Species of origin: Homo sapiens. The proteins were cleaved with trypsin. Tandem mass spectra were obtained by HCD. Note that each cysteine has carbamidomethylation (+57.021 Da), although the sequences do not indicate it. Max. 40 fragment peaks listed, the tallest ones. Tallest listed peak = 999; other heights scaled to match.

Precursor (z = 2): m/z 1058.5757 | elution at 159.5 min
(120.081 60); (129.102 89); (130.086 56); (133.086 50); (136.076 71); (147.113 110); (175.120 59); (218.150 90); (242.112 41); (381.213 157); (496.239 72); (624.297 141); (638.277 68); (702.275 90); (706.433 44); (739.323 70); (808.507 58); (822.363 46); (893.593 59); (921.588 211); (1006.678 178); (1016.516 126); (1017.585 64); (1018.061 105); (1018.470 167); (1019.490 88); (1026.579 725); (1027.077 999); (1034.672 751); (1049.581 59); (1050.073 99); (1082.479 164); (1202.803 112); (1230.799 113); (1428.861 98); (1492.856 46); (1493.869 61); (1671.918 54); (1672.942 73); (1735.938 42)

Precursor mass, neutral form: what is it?
By the relation M = (m/z − 1.00728) × 2, M is 2115.137 Da.

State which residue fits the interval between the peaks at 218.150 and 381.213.
A residue mass of 163.063, that of tyrosine (Y), matches the observed gap of 163.063.

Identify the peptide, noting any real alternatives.
RPILQSLLLPVM(+15.99)DQDYAK
Estimated confidence: confident
Runners-up: nothing close

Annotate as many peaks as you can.
* 147.113 = y1
* 218.150 = y2
* 381.213 = y3
* 496.239 = y4
* 624.297 = y5
* 739.323 = y6
* 1082.479 = y9
* 808.507 = b7
* 921.588 = b8
* 1034.672 = b9
* 1230.799 = b11
* 1492.856 = b13
* 1735.938 = b15
* 129.102 = y1-H2O
* 130.086 = y1-NH3
* 822.363 = y7-CH4SO
* 1428.861 = b13-CH4SO
* 893.593 = a8
* 1006.678 = a9
* 1202.803 = a11
* 1026.579 = precursor-CH4SO^2
* 1049.581 = precursor-H2O^2
* 1050.073 = precursor-NH3^2
* 702.275 = internal PVM(+15.99)DQD
* 136.076 = imm(Y)
* 1027.077 = precursor-CH4SO^2 iso1
* 1493.869 = b13 iso1

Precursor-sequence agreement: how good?
The computed m/z is 1058.5772; the error is therefore -1.4 ppm.

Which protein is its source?
ER membrane protein complex subunit 1 (EMC1, Q8N766), residues 621 to 638.

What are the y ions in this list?
y1, y2, y3, y4, y5, y6 and y9.